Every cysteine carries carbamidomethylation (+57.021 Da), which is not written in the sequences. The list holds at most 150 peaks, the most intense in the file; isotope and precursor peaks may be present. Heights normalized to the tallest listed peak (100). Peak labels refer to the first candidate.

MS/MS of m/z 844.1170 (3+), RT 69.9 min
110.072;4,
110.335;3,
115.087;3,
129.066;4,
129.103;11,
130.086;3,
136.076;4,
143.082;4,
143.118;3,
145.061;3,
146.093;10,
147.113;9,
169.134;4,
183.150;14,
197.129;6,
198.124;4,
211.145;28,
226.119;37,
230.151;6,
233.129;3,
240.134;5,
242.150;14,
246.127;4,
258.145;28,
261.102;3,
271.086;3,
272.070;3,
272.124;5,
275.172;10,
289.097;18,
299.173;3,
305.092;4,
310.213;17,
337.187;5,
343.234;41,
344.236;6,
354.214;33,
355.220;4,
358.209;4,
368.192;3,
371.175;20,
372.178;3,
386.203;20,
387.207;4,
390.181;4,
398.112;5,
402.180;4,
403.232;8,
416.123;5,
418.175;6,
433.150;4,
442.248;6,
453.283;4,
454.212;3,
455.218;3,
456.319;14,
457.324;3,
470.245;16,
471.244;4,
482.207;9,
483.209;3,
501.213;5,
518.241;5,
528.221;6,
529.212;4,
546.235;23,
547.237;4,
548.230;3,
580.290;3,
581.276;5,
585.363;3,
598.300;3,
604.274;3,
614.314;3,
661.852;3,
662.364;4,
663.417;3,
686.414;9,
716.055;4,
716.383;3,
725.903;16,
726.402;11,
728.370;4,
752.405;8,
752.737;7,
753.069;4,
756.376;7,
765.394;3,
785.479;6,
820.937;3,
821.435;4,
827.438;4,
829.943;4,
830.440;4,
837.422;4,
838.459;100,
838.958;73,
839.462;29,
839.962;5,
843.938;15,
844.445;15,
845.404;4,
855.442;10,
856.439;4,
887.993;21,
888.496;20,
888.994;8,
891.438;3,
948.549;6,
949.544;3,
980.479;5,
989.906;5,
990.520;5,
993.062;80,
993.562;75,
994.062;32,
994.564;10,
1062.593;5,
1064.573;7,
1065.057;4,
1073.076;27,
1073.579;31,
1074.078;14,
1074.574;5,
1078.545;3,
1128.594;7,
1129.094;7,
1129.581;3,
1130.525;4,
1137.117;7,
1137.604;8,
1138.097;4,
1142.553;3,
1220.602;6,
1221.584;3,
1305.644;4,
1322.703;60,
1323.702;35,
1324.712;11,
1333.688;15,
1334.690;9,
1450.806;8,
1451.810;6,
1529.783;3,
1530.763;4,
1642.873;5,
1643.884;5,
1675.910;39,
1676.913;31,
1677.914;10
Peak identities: y1 (147.113) | y3 (343.234) | y4 (456.319) | y5 (585.363) | y6 (686.414) | y7 (785.479) | y8 (948.549) | y9 (1062.593) | y11 (1322.703) | y11(2+) (661.852) | y12 (1450.806) | y12(2+) (725.903) | y14 (1675.910) | y14(2+) (838.459) | y15(2+) (887.993) | y17(2+) (993.062) | y18(2+) (1073.076) | y19(2+) (1137.117) | b2 (145.061) | b3 (258.145) | b4 (386.203) | b5 (546.235) | b7 (756.376) | b8 (855.442) | y1-H2O (129.103) | y1-NH3 (130.086) | y14-NH3(2+) (829.943) | y18-NH3(2+) (1064.573) | y19-NH3(2+) (1128.594) | b3-H2O (240.134) | b4-H2O (368.192) | b5-H2O (528.221) | b5-NH3 (529.212) | a3 (230.151) | a4 (358.209) | a5 (518.241) | internal VP-CO (169.134) | internal PI-CO (183.150) | internal VP (197.129) | internal PQ-CO (198.124) | internal PI (211.145) | internal PQ (226.119) | internal IQ (242.150) | internal QC-CO (261.102) | internal QC (289.097) | internal GIQ (299.173) | internal PIV (310.213) | internal PQK (354.214) | internal CPI (371.175) | internal IQC (402.180) | internal VPQK (453.283) | internal CPIV (470.245) | internal PIVPQK (663.417) | internal PQKPYN (728.370) | immonium Y (136.076) | y3 iso1 (344.236) | internal PQK iso1 (355.220) | internal CPI iso1 (372.178) | b4 iso1 (387.207) | y4 iso1 (457.324) | internal CPIV iso1 (471.244) | b5 iso1 (547.237) | y12(2+) iso1 (726.402) | y14-NH3(2+) iso1 (830.440) | y14(2+) iso1 (838.958) | y14(2+) iso2 (839.462) | y14(2+) iso3 (839.962) | b8 iso1 (856.439) | y15(2+) iso1 (888.496) | y15(2+) iso2 (888.994) | y8 iso1 (949.544) | y17(2+) iso1 (993.562) | y17(2+) iso2 (994.062) | y17(2+) iso3 (994.564) | y18(2+) iso1 (1073.579) | y18(2+) iso2 (1074.078) | y18(2+) iso3 (1074.574) | y19-NH3(2+) iso1 (1129.094) | y11 iso1 (1323.702) | y11 iso2 (1324.712) | y12 iso1 (1451.810) | y14 iso1 (1676.913) | y14 iso2 (1677.914)
Possible peptides:
  SGIQCPIVPQKPYNYVTELPVK	very high
Formula: C116H184N28O33S | Monoisotopic mass: 2529.3301 Da | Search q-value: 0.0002 | Observed mass: 2529.329 Da

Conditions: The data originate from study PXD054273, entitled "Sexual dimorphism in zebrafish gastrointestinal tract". This sample is of Danio rerio origin. Recorded for this sample: material: gastrointestinal tract. The protease used was trypsin. Spectra were recorded on Q Exactive HF using HCD fragmentation.